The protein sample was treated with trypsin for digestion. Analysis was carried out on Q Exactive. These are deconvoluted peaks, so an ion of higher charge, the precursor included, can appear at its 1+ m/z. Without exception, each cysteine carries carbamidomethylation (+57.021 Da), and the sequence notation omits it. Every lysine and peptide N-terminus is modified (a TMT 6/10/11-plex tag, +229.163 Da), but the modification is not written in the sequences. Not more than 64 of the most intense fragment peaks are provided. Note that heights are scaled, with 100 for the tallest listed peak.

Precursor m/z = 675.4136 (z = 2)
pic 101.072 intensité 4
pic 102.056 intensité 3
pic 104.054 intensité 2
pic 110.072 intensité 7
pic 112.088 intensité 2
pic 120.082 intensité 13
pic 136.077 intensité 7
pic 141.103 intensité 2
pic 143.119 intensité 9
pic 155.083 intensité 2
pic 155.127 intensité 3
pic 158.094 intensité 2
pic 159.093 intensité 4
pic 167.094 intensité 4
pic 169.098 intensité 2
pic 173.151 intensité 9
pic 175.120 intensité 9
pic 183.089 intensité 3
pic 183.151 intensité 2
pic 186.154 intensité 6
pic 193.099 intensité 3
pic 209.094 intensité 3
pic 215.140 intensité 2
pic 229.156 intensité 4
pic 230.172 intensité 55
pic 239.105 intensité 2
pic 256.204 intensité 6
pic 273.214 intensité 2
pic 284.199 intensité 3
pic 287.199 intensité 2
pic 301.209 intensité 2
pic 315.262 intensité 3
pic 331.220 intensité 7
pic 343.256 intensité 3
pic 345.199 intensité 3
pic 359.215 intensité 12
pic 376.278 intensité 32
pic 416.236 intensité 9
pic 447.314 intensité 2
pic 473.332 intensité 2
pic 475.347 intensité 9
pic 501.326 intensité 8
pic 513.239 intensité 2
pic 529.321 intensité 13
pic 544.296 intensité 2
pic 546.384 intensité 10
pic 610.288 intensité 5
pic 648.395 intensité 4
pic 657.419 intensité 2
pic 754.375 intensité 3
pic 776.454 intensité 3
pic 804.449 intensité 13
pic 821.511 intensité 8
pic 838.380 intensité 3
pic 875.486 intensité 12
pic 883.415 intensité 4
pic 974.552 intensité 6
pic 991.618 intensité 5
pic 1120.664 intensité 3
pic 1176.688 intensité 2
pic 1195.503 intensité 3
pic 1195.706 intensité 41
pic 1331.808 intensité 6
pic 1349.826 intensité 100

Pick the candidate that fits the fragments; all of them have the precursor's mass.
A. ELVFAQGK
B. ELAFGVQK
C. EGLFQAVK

Option C.

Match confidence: 0.99
Peak labels:
imm(Q) 101.072
imm(E) 102.056
imm(F) 120.082
tag ion 230.172
a1+ 331.220
b1+ 359.215
y1+ 376.278
b2+ 416.236
y2+ 475.347
a3+ 501.326
b3+ 529.321
y3+ 546.384
y4-NH3+ 657.419
a5+ 776.454
b5+ 804.449
y5+ 821.511
b6+ 875.486
b7+ 974.552
y7+ 991.618
precursor+ 1349.826